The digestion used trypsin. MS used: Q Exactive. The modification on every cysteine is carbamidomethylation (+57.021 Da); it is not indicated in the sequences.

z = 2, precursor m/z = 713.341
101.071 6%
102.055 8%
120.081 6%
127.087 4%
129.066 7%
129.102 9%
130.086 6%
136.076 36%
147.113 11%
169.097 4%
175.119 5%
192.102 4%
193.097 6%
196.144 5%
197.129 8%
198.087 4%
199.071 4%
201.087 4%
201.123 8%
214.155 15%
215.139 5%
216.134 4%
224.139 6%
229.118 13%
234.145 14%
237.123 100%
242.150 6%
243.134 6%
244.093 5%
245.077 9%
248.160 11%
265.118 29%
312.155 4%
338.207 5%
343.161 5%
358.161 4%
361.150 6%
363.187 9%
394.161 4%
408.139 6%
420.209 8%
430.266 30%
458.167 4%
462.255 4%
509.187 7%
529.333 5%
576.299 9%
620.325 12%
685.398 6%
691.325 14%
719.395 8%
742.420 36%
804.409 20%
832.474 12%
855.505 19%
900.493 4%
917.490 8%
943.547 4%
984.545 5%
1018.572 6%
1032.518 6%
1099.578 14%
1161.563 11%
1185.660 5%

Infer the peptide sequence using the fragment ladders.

The precursor ion (m/z 713.341, charge 2+) has a neutral mass of 1424.667 Da.

Starting from water plus a proton (19.018), the y series reads from the C-terminus:
y1 147.113: +128.095 = K
y2 248.160: +101.047 = T
y3 363.187: +115.027 = D
y4 462.255: +99.068 = V
y5 576.299: +114.044 = N
y6 691.325: +115.026 = D
y7 804.409: +113.084 = L/I
y8 917.490: +113.081 = L/I
y9 1032.518: +115.028 = D
y10 1161.563: +129.045 = E
From the last y ion up to MH+: 264.11 = possibly T + Y

b series | from N-terminus | start H+ (1.007):
b2 265.118: +264.111 = possibly T + Y
b3 394.161: +129.043 = E
b4 509.187: +115.026 = D

Partial sequence: [gap 264.111]EDLLDNVDTK. L = Leu or Ile.

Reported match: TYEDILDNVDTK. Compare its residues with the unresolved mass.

TY weighs 264.111, for the gap of 264.111.
Total: 1424.667 Da calculated, 1424.667 Da from the precursor.

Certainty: secure
Identified fragments: 147.113 y1; 248.160 y2; 363.187 y3; 462.255 y4; 576.299 y5; 691.325 y6; 804.409 y7; 917.490 y8; 1032.518 y9; 1161.563 y10; 265.118 b2; 394.161 b3; 509.187 b4; 129.102 y1-H2O; 130.086 y1-NH3; 237.123 a2; 201.123 int(DI-CO); 229.118 int(DI); 245.077 int(ED); 343.161 int(LDN); 358.161 int(EDI); 408.139 int(YED); 102.055 Imm-E; 136.076 Imm-Y